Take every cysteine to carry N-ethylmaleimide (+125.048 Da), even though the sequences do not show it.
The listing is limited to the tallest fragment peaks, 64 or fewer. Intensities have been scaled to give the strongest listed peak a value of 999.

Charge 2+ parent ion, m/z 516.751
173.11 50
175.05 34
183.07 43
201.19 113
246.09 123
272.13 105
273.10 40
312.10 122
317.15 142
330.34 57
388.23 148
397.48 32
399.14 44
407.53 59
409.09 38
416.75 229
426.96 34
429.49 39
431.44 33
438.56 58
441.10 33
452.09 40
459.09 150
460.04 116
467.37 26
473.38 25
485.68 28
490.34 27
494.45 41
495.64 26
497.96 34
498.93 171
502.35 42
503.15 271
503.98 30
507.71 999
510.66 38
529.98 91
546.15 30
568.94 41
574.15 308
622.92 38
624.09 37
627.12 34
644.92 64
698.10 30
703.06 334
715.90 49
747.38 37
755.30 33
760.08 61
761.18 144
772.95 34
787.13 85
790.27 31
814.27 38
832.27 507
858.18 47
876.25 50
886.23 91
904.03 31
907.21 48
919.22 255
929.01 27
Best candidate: ISEEADAAAR
Probability: 0.99
Not ruled out: none close
Calculated mass: 1031.4884 Da
Share of listed intensity explained: 68%
Stretches of unproven order: none
Interpreted peaks:
175.05,y1
246.09,y2
317.15,y3
388.23,y4
503.15,y5
574.15,y6
703.06,y7
832.27,y8
416.75,y8²⁺
919.22,y9
201.19,b2
459.09,b4
529.98,b5
787.13,b8
858.18,b9
814.27,y8-H2O
183.07,b2-H2O
312.10,b3-H2O
441.10,b4-H2O
627.12,b6-H2O
698.10,b7-H2O
173.11,a2
507.71,precursor-H2O²⁺
503.98,y5 M+1

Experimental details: The digest was prepared with trypsin. Spectra were acquired by CID fragmentation; the instrument was Orbitrap Fusion Lumos. Expect fragment mass errors of up to 0.5 m/z.